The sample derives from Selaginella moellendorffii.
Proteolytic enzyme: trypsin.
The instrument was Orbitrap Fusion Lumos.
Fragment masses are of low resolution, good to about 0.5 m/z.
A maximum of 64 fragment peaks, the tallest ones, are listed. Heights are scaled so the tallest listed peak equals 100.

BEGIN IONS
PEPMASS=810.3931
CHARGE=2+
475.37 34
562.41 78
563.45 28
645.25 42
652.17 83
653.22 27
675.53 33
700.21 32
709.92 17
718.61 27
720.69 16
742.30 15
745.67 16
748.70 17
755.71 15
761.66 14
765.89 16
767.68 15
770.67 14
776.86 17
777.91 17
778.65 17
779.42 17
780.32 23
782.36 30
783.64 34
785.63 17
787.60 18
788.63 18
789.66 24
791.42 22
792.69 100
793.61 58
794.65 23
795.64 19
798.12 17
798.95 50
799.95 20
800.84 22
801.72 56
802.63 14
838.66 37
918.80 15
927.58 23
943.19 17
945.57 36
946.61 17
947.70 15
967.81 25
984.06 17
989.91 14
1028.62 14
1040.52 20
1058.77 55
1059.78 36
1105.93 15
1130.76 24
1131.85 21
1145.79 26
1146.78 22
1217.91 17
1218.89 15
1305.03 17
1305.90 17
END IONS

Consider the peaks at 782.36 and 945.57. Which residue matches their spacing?
The gap amounts to 163.21; the matching residue is tyrosine (Y) at residue mass 163.06.

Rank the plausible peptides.
AIMSSYEYISTAQR
Confidence: 99%
Next best: none found

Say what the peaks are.
562.41 → y5
801.72 → precursor-H2O²⁺
1058.77 → b9
838.66 → y7
945.57 → b8
1059.78 → b9 isotope
475.37 → y4
675.53 → y6
782.36 → b7
563.45 → y5 isotope
718.61 → y12²⁺
1145.79 → b10
967.81 → y8
1130.76 → y9
927.58 → b8-H2O
1146.78 → b10 isotope
1131.85 → y9 isotope
1217.91 → y10
946.61 → b8 isotope
1218.89 → y10 isotope

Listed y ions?
y4, y5, y6, y7, y8, y9, y10 and y12.